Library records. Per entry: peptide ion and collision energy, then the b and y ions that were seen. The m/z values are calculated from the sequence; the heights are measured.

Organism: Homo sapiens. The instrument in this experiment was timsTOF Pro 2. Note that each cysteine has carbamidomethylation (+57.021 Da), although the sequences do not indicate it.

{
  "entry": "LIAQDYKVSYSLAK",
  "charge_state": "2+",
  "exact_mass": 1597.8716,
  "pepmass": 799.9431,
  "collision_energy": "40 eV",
  "peaks": [[1372.71, 4111, "y12"], [1268.65, 2336, "b11"], [1173.61, 1963, "y10"], [1058.59, 3178, "y9"], [931.52, 2710, "b8"], [895.52, 1963, "y8"], [832.46, 2242, "b7"], [767.43, 2149, "y7"], [668.36, 1121, "y6"], [581.33, 4299, "y5"], [541.30, 934, "b5"], [426.27, 5327, "b4"], [418.27, 9999, "y4"], [227.18, 1963, "b2"]]
}

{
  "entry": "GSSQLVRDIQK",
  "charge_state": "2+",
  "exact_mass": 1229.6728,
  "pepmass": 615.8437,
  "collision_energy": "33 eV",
  "peaks": [[1086.63, 3659, "y9"], [1084.57, 4145, "b10"], [999.59, 1341, "y8"], [956.52, 1341, "b9"], [871.54, 1463, "y7"], [843.43, 6098, "b8"], [758.45, 4755, "y6"], [728.40, 1708, "b7"], [659.38, 2805, "y5"], [503.28, 3171, "y4"], [388.26, 9999, "y3"], [275.17, 3537, "y2"]]
}

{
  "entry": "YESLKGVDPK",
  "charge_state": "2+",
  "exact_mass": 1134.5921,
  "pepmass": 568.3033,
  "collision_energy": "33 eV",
  "peaks": [[972.54, 1177, "y9"], [892.44, 3059, "b8"], [843.49, 1294, "y8"], [756.46, 2705, "y7"], [678.35, 6235, "b6"], [621.32, 2824, "b5"], [515.28, 2705, "y5"], [380.15, 6943, "b3"], [293.11, 9999, "b2"], [244.17, 7763, "y2"]]
}

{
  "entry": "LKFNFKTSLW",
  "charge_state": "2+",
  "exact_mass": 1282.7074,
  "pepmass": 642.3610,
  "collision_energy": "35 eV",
  "peaks": [[1079.62, 1831, "b9"], [1042.54, 4084, "y8"], [966.54, 1831, "b8"], [895.47, 1409, "y7"], [781.42, 6196, "y6"], [778.46, 4226, "b6"], [634.36, 3942, "y5"], [503.30, 2956, "b4"], [405.21, 7323, "y3"], [389.25, 9999, "b3"]]
}